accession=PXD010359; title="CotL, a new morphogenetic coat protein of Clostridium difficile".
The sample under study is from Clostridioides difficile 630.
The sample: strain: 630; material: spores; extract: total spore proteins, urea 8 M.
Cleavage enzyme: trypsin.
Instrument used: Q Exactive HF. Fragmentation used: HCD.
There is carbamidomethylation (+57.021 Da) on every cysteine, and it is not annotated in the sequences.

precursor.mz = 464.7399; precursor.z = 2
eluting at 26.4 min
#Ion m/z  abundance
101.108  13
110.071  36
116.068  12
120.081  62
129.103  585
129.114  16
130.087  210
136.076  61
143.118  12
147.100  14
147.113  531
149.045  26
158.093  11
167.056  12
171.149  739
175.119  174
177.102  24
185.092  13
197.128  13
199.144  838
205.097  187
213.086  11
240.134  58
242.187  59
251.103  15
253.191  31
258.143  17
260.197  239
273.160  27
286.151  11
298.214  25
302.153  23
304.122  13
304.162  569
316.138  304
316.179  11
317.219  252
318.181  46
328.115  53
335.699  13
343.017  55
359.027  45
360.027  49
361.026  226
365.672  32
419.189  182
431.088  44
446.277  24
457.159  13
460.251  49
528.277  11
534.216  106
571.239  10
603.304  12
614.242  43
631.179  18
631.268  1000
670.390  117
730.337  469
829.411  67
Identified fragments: y1+ 175.119 | y2+ 304.162 | y3+ 419.189 | y4+ 534.216 | y5+ 631.268 | y5++ 316.138 | y6+ 730.337 | y6++ 365.672 | y7+ 829.411 | b2+ 199.144 | b3+ 298.214 | y1-NH3+ 158.093 | y2-H2O+ 286.151 | y5-NH3+ 614.242 | a2+ 171.149 | internal PD-CO 185.092 | internal VP 197.128 | internal PD 213.086 | internal PDD 328.115 | internal PDDE 457.159 | immonium R 129.114
Ranked matches:
#1 VVVPDDER	99%
PTMs: none
Chemical formula: C39H65N11O15
Calculated mass: 927.4662 Da